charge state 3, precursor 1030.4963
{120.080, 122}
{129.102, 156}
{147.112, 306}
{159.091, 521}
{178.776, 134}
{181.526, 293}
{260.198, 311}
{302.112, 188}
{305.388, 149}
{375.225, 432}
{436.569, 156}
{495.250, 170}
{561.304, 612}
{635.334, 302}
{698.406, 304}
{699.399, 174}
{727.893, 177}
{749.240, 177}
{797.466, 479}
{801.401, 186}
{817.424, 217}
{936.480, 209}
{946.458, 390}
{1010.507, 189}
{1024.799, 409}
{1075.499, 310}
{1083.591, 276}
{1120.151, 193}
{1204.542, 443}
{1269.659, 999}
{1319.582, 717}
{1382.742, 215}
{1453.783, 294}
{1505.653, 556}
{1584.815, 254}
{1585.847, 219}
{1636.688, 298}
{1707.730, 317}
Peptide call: KGNLWVVNTAGEIAMWDEEEQQWDLK (0.99)
PTMs: none
Explained intensity: 78%
Measured neutral mass: 3088.467 Da
Marked peaks: 147.11 [y1], 260.20 [y2], 375.23 [y3], 561.30 [y4], 817.42 [y6], 946.46 [y7], 1075.50 [y8], 1204.54 [y9], 1319.58 [y10], 1505.65 [y11], 1636.69 [y12], 1707.73 [y13], 698.41 [b6], 797.47 [b7], 1083.59 [b10], 1269.66 [b12], 635.33 [b12++], 1382.74 [b13], 1453.78 [b14], 1584.82 [b15], 129.10 [y1-H2O], 1024.80 [p-NH3+++], 302.11 [int(WD)], 159.09 [imm(W)]

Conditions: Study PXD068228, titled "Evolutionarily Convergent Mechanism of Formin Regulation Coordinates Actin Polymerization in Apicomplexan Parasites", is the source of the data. Sample: Toxoplasma gondii ME49. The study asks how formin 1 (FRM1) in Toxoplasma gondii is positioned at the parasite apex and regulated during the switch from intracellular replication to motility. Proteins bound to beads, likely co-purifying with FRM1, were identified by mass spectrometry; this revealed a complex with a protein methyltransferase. Cleaved with trypsin. Instrument: Orbitrap Eclipse.